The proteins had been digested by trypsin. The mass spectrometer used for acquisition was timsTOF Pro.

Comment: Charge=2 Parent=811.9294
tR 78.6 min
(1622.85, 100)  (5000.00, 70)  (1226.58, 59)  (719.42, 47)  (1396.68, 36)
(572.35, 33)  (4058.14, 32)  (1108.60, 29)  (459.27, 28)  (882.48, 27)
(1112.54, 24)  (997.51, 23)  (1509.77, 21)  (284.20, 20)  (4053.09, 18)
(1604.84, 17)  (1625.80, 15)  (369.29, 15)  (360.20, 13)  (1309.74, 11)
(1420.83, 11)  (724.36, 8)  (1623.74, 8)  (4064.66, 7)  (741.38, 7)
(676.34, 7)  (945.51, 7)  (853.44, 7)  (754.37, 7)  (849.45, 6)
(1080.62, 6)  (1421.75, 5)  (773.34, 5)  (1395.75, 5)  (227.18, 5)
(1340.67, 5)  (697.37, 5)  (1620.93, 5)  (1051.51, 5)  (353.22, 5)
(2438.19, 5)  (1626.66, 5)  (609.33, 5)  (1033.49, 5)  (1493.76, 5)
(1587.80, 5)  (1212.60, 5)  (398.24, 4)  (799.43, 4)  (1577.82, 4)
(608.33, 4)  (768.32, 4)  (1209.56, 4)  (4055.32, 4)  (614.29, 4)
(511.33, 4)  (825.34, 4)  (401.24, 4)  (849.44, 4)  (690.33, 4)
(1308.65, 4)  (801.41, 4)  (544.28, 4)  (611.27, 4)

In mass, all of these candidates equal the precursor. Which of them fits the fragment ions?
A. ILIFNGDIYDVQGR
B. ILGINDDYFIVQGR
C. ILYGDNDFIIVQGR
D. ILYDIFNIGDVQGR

Chosen: B (ILGINDDYFIVQGR). The b and y ion matches total 5 for A, 15 for B, 8 for C and 5 for D.

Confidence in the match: 0.99
Fragment ions: b2 at 227.18, b3 at 284.20, y3 at 360.20, int(LGIN) at 398.24, y4 at 459.27, b5 at 511.33, y5 at 572.35, b6-NH3 at 609.33, y12-NH3^2 at 690.33, y6 at 719.42, b7-NH3 at 724.36, b7 at 741.38, y7 at 882.48, y8 at 997.51, b9-H2O at 1033.49, b9 at 1051.51, y9 at 1112.54, y10-NH3 at 1209.56, y10 at 1226.58, y12 at 1396.68, y13 at 1509.77, precursor at 1622.85